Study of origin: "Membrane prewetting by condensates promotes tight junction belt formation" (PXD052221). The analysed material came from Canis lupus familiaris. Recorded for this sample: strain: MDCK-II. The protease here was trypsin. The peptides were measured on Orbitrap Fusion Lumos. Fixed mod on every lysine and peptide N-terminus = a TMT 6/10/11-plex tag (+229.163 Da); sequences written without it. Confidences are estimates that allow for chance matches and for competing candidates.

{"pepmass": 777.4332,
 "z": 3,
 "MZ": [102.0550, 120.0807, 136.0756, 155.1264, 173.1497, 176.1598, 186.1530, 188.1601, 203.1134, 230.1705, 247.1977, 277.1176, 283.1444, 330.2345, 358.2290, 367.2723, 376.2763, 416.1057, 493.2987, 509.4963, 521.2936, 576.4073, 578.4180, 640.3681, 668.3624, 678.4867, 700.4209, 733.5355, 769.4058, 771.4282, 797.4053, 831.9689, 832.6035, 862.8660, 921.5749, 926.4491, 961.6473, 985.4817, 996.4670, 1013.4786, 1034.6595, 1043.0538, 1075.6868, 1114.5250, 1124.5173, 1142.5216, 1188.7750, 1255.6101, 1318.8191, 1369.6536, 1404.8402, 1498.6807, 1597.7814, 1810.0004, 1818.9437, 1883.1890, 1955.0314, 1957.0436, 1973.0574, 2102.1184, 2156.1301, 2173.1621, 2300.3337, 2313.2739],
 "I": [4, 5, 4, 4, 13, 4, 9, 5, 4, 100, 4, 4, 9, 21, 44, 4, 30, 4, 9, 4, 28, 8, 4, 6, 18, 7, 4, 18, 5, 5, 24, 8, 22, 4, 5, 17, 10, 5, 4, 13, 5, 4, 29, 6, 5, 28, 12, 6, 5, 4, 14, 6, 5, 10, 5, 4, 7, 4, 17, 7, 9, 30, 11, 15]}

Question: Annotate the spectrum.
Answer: 376.2763 (y1); 733.5355 (y2); 367.2723 (y2++); 832.6035 (y3); 961.6473 (y4); 1075.6868 (y5); 1188.7750 (y6); 1404.8402 (y8); 831.9689 (y10++); 1810.0004 (y11); 1973.0574 (y12); 358.2290 (b1); 521.2936 (b2); 668.3624 (b3); 797.4053 (b4); 926.4491 (b5); 1013.4786 (b6); 1142.5216 (b7); 1255.6101 (b8); 1369.6536 (b9); 1498.6807 (b10); 1597.7814 (b11); 1955.0314 (b12); 996.4670 (b6-NH3); 1124.5173 (b7-H2O); 330.2345 (a1); 493.2987 (a2); 640.3681 (a3); 769.4058 (a4); 985.4817 (a6); 1114.5250 (a7); 771.4282 (p-H2O+++); 277.1176 (internal FE); 700.4209 (internal NEVK); 102.0550 (immonium E); 120.0807 (immonium F); 136.0756 (immonium Y); 230.1705 (cleaved tag)

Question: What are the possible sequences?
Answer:
1. QYFEESEINEVKK [very high, 99%]

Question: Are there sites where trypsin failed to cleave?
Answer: 1 altogether: after K12.

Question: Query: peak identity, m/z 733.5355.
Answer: For m/z 733.5355, the assignment is y2: the last 2 residues (KK), charge 1+.

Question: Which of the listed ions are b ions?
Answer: b1, b2, b3, b4, b5, b6, b7, b8, b9, b10, b11 and b12.

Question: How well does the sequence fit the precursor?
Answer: The theoretical value, m/z 777.4331, yields a relative error of +0.2 ppm.